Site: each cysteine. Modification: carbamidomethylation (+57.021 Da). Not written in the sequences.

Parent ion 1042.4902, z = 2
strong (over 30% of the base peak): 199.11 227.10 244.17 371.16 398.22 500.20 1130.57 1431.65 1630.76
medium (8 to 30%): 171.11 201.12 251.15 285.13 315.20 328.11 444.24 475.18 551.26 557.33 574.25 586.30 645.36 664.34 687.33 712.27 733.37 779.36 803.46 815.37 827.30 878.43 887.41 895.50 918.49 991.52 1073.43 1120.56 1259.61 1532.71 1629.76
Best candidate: DIPEPTGDEPDDFVLEAPK (high)
Molecular formula: C92H138N20O35
Calculated mass: 2082.9633 Da
Precursor error: +1.2 ppm
Observed mass: 2082.966 Da
Order not shown by the fragments: D1-E4, G7-D8, P10-D11, F13-V14, P18-K19
Annotation: int. PT-CO 171.11; int. PT 199.11; a2+ 201.12; int. PE 227.10; y2+ 244.17; y3+ 315.20; int. PDD 328.11; int. PTGD 371.16; y4+ 444.24; int. PDDF 475.18; int. PTGDE 500.20; y5+ 557.33; int. PDDFV 574.25; int. PDDFVL 687.33; y7+ 803.46; y15++ 815.37; y8+ 918.49; y10+ 1130.57; y11+ 1259.61; y13+ 1431.65; y14+ 1532.71; y15+ 1629.76; y15+ iso1 1630.76

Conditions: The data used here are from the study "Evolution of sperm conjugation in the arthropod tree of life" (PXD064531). Conditions of this sample: organism: Cuerna striata; material: spermatostyles (pooled from several males); extract: SDS-PAGE gel slice, in-gel tryptic digest; fraction: gel slice 2. The digesting enzyme was trypsin. The experiment used Orbitrap Fusion Lumos as its mass spectrometer.